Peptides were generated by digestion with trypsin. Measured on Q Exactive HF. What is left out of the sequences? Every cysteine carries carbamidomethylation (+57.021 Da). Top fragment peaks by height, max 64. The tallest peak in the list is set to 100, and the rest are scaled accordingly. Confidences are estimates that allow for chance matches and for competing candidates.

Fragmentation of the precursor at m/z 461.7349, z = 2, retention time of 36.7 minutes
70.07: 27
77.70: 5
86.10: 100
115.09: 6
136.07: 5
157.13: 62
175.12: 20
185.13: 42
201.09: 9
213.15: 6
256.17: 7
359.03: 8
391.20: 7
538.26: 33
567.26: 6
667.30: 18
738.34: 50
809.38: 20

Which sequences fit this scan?
LAAEFSER - secure, 99%

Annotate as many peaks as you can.
L/I immonium (86.10), a2 (157.13), y1 (175.12), b2 (185.13), int(AE) (201.09), b3 (256.17), y3 (391.20), y4 (538.26), y5 (667.30), y6 (738.34), y7 (809.38)